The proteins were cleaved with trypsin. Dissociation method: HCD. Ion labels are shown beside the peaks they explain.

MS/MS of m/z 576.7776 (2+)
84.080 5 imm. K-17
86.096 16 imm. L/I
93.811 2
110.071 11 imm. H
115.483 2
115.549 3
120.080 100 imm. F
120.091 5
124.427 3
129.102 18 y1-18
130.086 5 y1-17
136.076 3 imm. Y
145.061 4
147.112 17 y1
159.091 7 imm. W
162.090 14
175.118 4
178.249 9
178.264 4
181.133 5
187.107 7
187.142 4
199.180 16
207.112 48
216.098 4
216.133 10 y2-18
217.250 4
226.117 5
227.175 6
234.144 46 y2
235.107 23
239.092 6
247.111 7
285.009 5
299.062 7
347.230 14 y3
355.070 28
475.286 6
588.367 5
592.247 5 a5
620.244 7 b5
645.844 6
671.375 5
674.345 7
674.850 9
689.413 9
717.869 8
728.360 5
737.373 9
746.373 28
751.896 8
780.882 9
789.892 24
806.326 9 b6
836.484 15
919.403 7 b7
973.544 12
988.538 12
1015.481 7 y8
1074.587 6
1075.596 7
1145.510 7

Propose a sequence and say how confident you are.
HGDFYWLSK
Confidence: very strong, 99%
Other possibilities: none close

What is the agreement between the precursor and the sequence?
The deviation from the calculated m/z of 576.7773 is +0.6 ppm.

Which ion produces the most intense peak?
At m/z 120.080: imm. F, corresponding to the immonium ion of phenylalanine.

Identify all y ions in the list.
y1, y2, y3 and y8.

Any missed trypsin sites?
There are none.